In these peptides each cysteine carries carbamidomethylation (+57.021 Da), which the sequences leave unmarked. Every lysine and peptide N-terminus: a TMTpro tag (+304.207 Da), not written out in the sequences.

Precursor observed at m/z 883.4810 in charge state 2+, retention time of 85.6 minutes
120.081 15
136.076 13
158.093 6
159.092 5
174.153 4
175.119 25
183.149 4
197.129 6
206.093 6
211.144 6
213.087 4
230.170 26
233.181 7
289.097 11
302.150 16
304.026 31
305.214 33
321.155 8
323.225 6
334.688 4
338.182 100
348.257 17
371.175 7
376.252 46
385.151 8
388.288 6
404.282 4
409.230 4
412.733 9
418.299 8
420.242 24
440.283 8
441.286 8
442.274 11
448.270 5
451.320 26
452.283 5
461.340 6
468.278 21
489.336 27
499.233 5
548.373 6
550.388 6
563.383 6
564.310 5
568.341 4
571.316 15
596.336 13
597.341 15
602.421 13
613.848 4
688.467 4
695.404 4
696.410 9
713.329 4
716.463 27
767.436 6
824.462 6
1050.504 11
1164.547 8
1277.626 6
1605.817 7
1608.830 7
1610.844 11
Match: AILNPLCQVDYR
Posterior probability: 0.99
Also possible: -
Modified residues: only the fixed ones
Calculated mass: 1764.9517 Da
Explained intensity: 46%
Order not shown by the fragments: P5-D10
Peak assignments: y1 (175.119), y2 (338.182), y8 (1050.504), y9 (1164.547), y10 (1277.626), b1 (376.252), b2 (489.336), b3 (602.421), b4 (716.463), y1-17 (158.093), y2-17 (321.155), a1 (348.257), a2 (461.340), a4 (688.467), PLC internal (371.175), PLCQ internal (499.233), PLCQVD internal (713.329), imm. Y (136.076), tag ion (305.214)

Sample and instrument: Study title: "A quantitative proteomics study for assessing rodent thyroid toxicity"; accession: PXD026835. The analysed material came from Rattus norvegicus. Sample details: strain: Wistar (RjHan:WI), male; material: liver; fraction: 1. The protein sample was treated with trypsin for digestion. Tandem mass spectra were obtained on Q Exactive HF by means of HCD fragmentation.